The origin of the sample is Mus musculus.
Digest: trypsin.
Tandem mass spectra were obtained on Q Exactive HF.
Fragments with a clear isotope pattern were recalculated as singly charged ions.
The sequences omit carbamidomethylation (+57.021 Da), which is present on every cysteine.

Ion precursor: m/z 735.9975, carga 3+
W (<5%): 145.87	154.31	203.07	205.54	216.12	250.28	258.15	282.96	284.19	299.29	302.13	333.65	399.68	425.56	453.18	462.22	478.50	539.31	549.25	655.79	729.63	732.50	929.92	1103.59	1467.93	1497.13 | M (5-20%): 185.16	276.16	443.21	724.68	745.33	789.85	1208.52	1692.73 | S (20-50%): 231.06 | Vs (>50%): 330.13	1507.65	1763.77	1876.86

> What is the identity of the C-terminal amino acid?
That is lysine (K).

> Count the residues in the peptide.
It has 20 residues.

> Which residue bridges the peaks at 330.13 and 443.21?
It works out to 113.08, which fits leucine or isoleucine (L/I) (residue mass 113.08).

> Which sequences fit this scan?
DDVIANAPTTHTEEYSGEEK (prob. 99%)

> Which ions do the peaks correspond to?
[(203.07, "a2"), (231.06, "b2"), (258.15, "y2-H2O"), (276.16, "y2"), (302.13, "a3"), (330.13, "b3"), (443.21, "b4"), (462.22, "y4"), (549.25, "y5"), (745.33, "y13-H2O^2"), (789.85, "y14^2"), (929.92, "y17-H2O^2"), (1208.52, "y10"), (1507.65, "y13"), (1692.73, "y15"), (1763.77, "y16"), (1876.86, "y17")]

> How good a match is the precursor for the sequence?
We calculate m/z 735.9976, so the error is -0.1 ppm.

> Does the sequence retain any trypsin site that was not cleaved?
Count: 0.